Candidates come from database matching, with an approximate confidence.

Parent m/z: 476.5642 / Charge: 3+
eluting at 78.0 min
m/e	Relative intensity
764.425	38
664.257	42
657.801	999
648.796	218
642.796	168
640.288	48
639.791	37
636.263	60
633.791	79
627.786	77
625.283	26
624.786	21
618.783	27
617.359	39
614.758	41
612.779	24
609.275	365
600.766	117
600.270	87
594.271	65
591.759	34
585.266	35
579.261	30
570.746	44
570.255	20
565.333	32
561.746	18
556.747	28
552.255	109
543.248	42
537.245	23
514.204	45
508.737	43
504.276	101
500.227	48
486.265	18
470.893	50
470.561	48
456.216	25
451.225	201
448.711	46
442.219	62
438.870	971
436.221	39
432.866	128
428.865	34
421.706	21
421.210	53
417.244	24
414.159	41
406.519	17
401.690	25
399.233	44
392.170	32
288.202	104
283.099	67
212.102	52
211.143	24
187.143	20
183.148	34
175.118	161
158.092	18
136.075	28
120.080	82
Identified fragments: y(1) 175.118 | y(2) 288.202 | y(3) 417.244 | y(4) 504.276 | y(5) 617.359 | y(6) 764.425 | y(8)^2 508.737 | y(9)^2 552.255 | y(10)^2 609.275 | y(10)^3 406.519 | y(11)^2 657.801 | y(11)^3 438.870 | b(2) 211.143 | b(6) 664.257 | y(1)-NH3 158.092 | y(3)-H2O 399.233 | y(4)-H2O 486.265 | y(8)-NH3^2 500.227 | y(9)-H2O^2 543.248 | y(10)-H2O^2 600.270 | y(10)-NH3^2 600.766 | y(11)-H2O^2 648.796 | a(2) 183.148 | a(6) 636.263 | prec-H2O^3 470.561 | prec-NH3^3 470.893 | PN internal 212.102 | F immonium 120.080
Interpretation: LPNSDVFLSEIR with a calcium ion in place of two protons (+37.947 Da); the site is not settled - 0.90
From protein: Putative mechanosensitive ion channel MscS (mscS, A0A060HKT3) | Residues: 165-176 | Taxon: Nitrososphaera viennensis | Measured neutral mass: 1426.671 Da

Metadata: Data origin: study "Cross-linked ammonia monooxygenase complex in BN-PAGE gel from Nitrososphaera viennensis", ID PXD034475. The sample comes from Nitrososphaera viennensis EN76. Experimental condition: strain: EN76; material: membrane protein complex (ammonia monooxygenase band); treatment: DSSO cross-linking; medium: freshwater medium with ammonium chloride and pyruvate, continuous culture; extract: DDM membrane extract, BN-PAGE band 7. Proteins were subjected to digestion with trypsin. Run on Q Exactive HF, fragmented with HCD.